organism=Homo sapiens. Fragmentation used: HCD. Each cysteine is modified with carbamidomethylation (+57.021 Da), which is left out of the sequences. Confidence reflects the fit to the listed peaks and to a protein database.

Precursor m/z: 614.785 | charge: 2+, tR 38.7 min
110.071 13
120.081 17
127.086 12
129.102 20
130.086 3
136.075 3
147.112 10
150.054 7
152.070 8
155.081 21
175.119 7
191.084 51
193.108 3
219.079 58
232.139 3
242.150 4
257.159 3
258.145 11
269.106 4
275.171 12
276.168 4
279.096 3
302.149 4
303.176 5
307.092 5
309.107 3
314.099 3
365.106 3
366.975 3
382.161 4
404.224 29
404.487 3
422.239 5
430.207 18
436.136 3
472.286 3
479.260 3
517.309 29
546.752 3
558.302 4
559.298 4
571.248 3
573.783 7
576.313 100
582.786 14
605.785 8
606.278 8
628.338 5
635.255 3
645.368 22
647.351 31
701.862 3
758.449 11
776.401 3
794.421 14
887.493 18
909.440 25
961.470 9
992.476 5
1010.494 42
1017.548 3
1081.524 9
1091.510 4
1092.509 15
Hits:
1. M[Oxidation]ATDFAPGFQK, 99%
PTMs: oxidation on M1; Theoretical neutral mass: 1227.5594 Da; Matched intensity: 64%; Bonds covered: 10 of 10; Protein match: Importin-5 (IPO5, O00410); Location: 426-436; Measured neutral mass: 1227.555 Da; Residues the ladder does not order: none
Fragment matches:
576.31 y5
219.08 b2
191.08 a2
1010.49 y9
647.35 y6
909.44 y8
155.08 b2-64
129.10 y1-18
430.21 internal PGFQ
120.08 immonium F
794.42 y7
582.79 precursor-64^2+
275.17 y2
258.15 y2-17
147.11 y1
1081.52 y10
605.79 precursor-18^2+
606.28 precursor-17^2+
992.48 y9-18
422.24 y3
302.15 internal PGF
130.09 y1-17
479.26 y4
257.16 y2-18